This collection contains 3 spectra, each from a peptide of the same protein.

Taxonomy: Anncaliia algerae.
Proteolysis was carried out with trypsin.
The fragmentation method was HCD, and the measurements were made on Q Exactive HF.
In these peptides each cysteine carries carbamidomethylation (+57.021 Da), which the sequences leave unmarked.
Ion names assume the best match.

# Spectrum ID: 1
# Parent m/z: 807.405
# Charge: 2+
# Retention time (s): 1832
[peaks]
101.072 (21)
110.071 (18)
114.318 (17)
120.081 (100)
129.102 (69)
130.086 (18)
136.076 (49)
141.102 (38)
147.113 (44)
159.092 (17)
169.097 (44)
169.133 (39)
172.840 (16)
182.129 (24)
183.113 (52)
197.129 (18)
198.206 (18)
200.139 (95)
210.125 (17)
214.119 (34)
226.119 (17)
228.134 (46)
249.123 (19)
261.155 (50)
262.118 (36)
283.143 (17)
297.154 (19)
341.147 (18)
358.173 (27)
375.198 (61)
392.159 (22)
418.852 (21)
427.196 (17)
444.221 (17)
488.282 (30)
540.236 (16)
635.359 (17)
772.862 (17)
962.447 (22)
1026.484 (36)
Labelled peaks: 101.072 [a1] | 120.081 [F immonium] | 129.102 [y1-H2O] | 130.086 [y1-NH3] | 136.076 [Y immonium] | 147.113 [y1] | 200.139 [a2] | 210.125 [b2-H2O] | 214.119 [internal NV] | 228.134 [b2] | 261.155 [y2] | 262.118 [internal FN] | 358.173 [b3-NH3] | 375.198 [b3] | 392.159 [internal NNY] | 488.282 [y4]
Leading candidate: QVFNVNNYFINNK, 99%

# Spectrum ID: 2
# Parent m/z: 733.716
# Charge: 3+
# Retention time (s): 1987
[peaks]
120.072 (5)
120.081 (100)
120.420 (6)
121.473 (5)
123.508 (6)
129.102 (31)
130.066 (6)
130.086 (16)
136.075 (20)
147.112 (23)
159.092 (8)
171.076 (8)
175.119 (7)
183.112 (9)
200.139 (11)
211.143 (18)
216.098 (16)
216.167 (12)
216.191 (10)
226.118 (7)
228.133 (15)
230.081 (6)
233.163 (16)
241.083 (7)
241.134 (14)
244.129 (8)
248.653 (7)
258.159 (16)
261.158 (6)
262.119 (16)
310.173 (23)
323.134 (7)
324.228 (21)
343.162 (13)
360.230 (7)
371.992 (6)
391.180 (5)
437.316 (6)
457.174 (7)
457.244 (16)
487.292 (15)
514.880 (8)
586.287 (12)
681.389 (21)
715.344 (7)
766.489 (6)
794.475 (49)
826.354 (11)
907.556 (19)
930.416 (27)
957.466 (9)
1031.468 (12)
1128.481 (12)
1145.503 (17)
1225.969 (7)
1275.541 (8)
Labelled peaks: 120.081 [F immonium] | 129.102 [y1-H2O] | 130.086 [y1-NH3] | 136.075 [Y immonium] | 147.112 [y1] | 200.139 [a2] | 211.143 [internal PL] | 216.098 [internal NT] | 228.133 [b2] | 233.163 [internal LF-CO] | 244.129 [internal DK] | 261.158 [internal LF] | 262.119 [internal FN] | 310.173 [y2] | 324.228 [internal PLI] | 343.162 [b3] | 457.244 [y3] | 586.287 [y4] | 681.389 [b6] | 794.475 [b7] | 826.354 [y6-NH3] | 907.556 [b8] | 930.416 [y7] | 1031.468 [y8] | 1128.481 [y9-NH3] | 1145.503 [y9] | 1275.541 [y10-NH3]
Leading candidate: INDKPLILFNTSQEEFYK, 99%

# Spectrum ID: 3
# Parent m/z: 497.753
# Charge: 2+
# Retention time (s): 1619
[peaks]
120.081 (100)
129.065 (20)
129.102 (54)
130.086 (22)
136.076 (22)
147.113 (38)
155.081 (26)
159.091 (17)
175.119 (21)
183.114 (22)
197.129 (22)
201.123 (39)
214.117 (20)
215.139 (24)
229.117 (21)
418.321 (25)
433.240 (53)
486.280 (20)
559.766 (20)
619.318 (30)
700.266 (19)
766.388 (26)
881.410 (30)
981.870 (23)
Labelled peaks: 120.081 [F immonium] | 129.102 [y1-H2O] | 130.086 [y1-NH3] | 147.113 [y1] | 159.091 [W immonium] | 201.123 [a2] | 229.117 [b2] | 433.240 [y5] | 619.318 [y6] | 766.388 [y7] | 881.410 [y8]
Leading candidate: IDFWGSAAK, 99%

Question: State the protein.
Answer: Uncharacterized protein (H312_01590, A0A059F1E5).

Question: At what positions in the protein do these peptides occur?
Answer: IDFWGSAAK (167-175), INDKPLILFNTSQEEFYK (338-355), QVFNVNNYFINNK (497-509).

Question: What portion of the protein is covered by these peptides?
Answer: Coverage by residue: 40 of 541 (7%).